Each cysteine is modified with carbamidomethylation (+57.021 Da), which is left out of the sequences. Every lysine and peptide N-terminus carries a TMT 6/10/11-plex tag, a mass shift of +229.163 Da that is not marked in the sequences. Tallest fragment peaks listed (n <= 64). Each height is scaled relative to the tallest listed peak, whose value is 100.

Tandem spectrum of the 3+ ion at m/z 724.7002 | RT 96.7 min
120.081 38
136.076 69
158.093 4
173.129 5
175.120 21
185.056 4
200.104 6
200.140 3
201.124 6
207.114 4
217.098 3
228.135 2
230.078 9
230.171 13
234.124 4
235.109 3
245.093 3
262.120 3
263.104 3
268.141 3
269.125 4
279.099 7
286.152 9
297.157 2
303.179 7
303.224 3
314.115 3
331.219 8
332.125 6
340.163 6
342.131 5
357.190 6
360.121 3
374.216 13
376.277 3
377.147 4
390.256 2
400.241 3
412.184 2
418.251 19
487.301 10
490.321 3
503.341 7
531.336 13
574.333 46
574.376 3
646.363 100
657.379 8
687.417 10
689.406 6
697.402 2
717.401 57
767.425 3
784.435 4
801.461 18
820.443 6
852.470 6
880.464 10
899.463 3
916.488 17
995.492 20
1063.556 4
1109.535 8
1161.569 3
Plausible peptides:
- TSIDAYDNFDNISLAQR [0.99]
Modifications: only the fixed ones
Molecular formula: C91[13C]4H147N24[15N]O33
Theoretical neutral mass: 2171.0698 Da
Observed mass: 2171.079 Da
Order taken from the database: none
Fragment ions: 120.081 -> imm(F) | 136.076 -> imm(Y) | 158.093 -> y1-NH3 | 173.129 -> SI-CO internal | 175.120 -> y1 | 200.104 -> AQ internal | 200.140 -> NI-CO internal | 201.124 -> SI internal | 207.114 -> AY-CO internal | 228.135 -> NI internal | 230.078 -> DN internal | 230.171 -> whole tag | 234.124 -> NF-CO internal | 235.109 -> AY internal | 262.120 -> NF internal | 263.104 -> FD internal | 279.099 -> YD internal | 286.152 -> y2-NH3 | 303.179 -> y2 | 303.224 -> a1 | 331.219 -> b1 | 357.190 -> y3-NH3 | 374.216 -> y3 | 377.147 -> DNF internal | 390.256 -> a2 | 400.241 -> b2-H2O | 418.251 -> b2 | 487.301 -> y4 | 503.341 -> a3 | 531.336 -> b3 | 574.333 -> y5 | 646.363 -> b4 | 687.417 -> y6 | 689.406 -> a5 | 717.401 -> b5 | 784.435 -> y7-NH3 | 801.461 -> y7 | 852.470 -> a6 | 880.464 -> b6 | 899.463 -> y8-NH3 | 916.488 -> y8 | 995.492 -> b7 | 1063.556 -> y9 | 1109.535 -> b8
Further peaks fit a co-eluting peptide: IANEYPEDFVNYNK (3+, m/z 725.38): 376.277 -> y1 | 490.321 -> y2 | 657.379 -> b4 | 767.425 -> y4 | 820.443 -> b5 | 1161.569 -> b8

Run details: In terms of species, the sample is from Mus musculus. Protease used: trypsin. The mass spectrometer was Orbitrap Fusion Lumos.